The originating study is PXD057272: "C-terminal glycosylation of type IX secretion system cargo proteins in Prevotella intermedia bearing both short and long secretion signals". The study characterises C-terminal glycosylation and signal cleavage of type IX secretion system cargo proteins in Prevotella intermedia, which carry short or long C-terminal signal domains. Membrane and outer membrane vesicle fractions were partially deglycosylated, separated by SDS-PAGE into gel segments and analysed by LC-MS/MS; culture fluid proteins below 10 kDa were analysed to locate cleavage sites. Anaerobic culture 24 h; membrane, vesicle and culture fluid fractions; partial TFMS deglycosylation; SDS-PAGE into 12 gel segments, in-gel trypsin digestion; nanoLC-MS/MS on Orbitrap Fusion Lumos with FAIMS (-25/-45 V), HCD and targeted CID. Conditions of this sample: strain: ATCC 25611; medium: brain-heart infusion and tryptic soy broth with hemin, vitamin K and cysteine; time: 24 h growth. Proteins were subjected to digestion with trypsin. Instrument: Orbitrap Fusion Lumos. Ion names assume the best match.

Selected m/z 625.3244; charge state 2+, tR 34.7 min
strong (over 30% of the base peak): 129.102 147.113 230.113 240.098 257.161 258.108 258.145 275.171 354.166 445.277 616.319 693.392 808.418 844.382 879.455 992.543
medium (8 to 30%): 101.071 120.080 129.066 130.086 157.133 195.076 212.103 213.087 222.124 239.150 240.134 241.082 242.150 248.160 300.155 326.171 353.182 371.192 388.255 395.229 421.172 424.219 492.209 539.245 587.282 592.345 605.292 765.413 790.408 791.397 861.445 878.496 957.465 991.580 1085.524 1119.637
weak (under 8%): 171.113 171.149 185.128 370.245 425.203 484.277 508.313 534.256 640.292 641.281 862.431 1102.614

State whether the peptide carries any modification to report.
No.

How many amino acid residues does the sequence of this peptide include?
Residue count: 11.

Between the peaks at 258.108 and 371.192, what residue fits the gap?
It works out to 113.084, which fits leucine or isoleucine (L/I) (residue mass 113.084).

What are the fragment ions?
879.455 = y8; 129.102 = y1-H2O; 616.319 = precursor-H2O^2; 808.418 = y7; 258.108 = b2; 693.392 = y6; 445.277 = y4; 992.543 = y9; 240.098 = b2-H2O; 258.145 = y2-NH3; 275.171 = y2; 844.382 = b8-H2O; 354.166 = b3-NH3; 230.113 = a2; 147.113 = y1; 592.345 = y5; 241.082 = b2-NH3; 101.071 = a1; 371.192 = b3; 539.245 = b5-H2O; 957.465 = b9-H2O; 120.080 = immonium F; 353.182 = b3-H2O; 130.086 = y1-NH3; 421.172 = int. DTFG; 388.255 = y3; 242.150 = int. IQ; 790.408 = y7-H2O; 861.445 = y8-H2O; 791.397 = y7-NH3; 424.219 = b4-H2O; 300.155 = int. IAD; 157.133 = int. IA-CO; 1085.524 = b10-H2O; 640.292 = b6-H2O; 425.203 = b4-NH3; 862.431 = y8-NH3; 185.128 = int. IA; 171.113 = int. GI; 641.281 = b6-NH3

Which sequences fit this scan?
QEIADTFGIQK (firm)
Probable second peptide in the scan: KQLIEQIFTK/2 at m/z 624.37, with 248.160 = y2; 257.161 = b2; 370.245 = b3; 395.229 = y3; 508.313 = y4; 765.413 = y6; 878.496 = y7; 991.580 = y8; 1119.637 = y9